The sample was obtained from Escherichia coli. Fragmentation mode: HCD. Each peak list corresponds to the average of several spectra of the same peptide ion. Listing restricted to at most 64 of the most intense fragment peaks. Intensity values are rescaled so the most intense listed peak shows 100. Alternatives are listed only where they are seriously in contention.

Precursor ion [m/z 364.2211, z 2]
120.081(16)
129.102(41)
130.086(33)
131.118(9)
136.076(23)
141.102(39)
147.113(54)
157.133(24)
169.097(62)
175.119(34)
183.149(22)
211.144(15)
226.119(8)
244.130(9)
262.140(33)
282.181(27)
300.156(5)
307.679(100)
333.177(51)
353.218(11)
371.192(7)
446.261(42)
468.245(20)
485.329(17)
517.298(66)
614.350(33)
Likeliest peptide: LPAIADK
Certainty: almost certain, 99%
Modified residues: none | Protein's organism: Escherichia coli | Order taken from the database: none
Marked peaks:
m/z 147.113: y1 +K
m/z 262.140: y2 +D
m/z 333.177: y3 +A
m/z 446.261: y4 +I
m/z 517.298: y5 +A
m/z 614.350: y6 +P
m/z 307.679: y6(2+)
m/z 211.144: b2 +LP
m/z 282.181: b3 +A
m/z 129.102: y1-H2O
m/z 130.086: y1-NH3
m/z 244.130: y2-H2O
m/z 183.149: a2
m/z 141.102: internal PA-CO
m/z 169.097: internal PA
m/z 300.156: internal IAD
m/z 353.218: internal PAIA
m/z 371.192: internal AIAD
m/z 468.245: internal PAIAD